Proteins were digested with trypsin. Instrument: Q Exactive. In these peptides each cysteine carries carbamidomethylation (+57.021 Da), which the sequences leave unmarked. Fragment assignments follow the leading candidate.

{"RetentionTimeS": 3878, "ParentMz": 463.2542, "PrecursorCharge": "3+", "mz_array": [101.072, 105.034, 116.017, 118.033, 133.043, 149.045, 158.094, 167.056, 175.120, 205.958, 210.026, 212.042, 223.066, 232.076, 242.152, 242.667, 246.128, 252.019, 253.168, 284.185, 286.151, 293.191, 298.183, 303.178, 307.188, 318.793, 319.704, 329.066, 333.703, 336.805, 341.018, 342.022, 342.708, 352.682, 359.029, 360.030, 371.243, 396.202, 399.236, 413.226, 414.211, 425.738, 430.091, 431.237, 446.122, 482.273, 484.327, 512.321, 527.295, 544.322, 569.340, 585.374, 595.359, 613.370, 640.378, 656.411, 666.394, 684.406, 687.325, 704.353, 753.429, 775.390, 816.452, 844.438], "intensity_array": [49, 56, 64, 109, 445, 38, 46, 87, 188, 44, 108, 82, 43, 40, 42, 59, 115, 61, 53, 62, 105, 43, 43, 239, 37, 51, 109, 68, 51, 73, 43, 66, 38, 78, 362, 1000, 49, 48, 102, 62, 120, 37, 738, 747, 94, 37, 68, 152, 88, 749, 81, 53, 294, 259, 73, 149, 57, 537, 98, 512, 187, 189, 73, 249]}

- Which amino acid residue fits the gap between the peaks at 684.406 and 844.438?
  gap=160.032; residue=cysteine (C) with carbamidomethylation; residue mass=160.031

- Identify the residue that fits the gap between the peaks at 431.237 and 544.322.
  Gap 113.085: leucine or isoleucine (L/I), residue mass 113.084.

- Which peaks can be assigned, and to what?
  175.120 is y1 | 303.178 is y2 | 431.237 is y3 | 544.322 is y4 | 704.353 is y5 | 352.682 is y5++ | 775.390 is y6 | 399.236 is b3 | 512.321 is b4 | 613.370 is b5 | 307.188 is b5++ | 684.406 is b6 | 342.708 is b6++ | 844.438 is b7 | 158.094 is y1-NH3 | 286.151 is y2-NH3 | 413.226 is y3-H2O | 414.211 is y3-NH3 | 527.295 is y4-NH3 | 687.325 is y5-NH3 | 253.168 is b2-NH3 | 595.359 is b5-H2O | 298.183 is b5-H2O++ | 666.394 is b6-H2O | 333.703 is b6-H2O++ | 371.243 is a3 | 484.327 is a4 | 585.374 is a5 | 656.411 is a6 | 232.076 is internal AC | 242.152 is internal LQ | 101.072 is imm(Q) | 133.043 is imm(C(cam))

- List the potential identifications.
  IRELTACLQQR
Match probability: 90%
Alternatives: IRELTACIQQR, probability 10%
I/L variants: identical fragment masses.

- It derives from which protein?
  40S ribosomal protein S3 (Tc00.1047053430605.29, Q4CUL0, Trypanosoma cruzi), residues 65 to 75; number of other genes with the same peptide: 2.